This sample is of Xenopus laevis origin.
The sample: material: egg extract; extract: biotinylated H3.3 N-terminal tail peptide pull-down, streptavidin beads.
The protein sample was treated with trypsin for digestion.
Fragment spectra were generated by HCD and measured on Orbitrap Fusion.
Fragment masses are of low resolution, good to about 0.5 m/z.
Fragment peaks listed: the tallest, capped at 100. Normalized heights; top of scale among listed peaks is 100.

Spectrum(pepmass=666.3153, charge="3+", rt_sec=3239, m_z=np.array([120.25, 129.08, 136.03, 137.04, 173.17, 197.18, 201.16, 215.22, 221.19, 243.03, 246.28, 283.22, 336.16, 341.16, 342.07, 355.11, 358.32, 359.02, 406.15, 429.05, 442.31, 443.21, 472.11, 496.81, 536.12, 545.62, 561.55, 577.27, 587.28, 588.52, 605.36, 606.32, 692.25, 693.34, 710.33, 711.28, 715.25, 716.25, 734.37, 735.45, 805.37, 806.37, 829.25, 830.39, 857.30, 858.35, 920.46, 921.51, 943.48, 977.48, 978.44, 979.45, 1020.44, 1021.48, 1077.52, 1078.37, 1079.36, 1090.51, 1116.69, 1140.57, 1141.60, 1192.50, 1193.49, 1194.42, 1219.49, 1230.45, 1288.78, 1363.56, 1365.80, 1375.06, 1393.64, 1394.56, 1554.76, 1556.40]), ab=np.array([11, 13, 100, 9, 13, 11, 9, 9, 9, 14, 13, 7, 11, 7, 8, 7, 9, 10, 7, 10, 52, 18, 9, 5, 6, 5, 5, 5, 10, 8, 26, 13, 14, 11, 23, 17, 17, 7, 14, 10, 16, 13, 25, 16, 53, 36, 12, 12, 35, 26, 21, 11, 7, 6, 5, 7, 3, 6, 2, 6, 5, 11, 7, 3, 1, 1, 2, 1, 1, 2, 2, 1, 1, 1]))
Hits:
1. DSRYSTFYGDAEYPVVK (0.99)
Monoisotopic mass: 1995.9214 Da; Matched intensity: 61%; Cleavages seen: 11 of 16; Observed mass: 1995.924 Da; Order not fixed by the main ion series: D1-R3, Y4-T6, V16-K17
Fragment assignments:
120.25  imm F
129.08  y1-H2O+
136.03  imm Y
173.17  y3++
246.28  y2+
341.16  b3-H2O+
342.07  b3-NH3+
359.02  b3+
429.05  b7++
442.31  y4+
443.21  y4+ 13C
587.28  y5-H2O+
605.36  y5+
606.32  y5+ 13C
692.25  b6-H2O+
710.33  b6+
734.37  y6+
805.37  y7+
857.30  b7+
858.35  b7+ 13C
920.46  y8+
977.48  y9+
978.44  y9+ 13C
1020.44  b8+
1077.52  b9+
1140.57  y10+
1141.60  y10+ 13C
1192.50  b10+
1193.49  b10+ 13C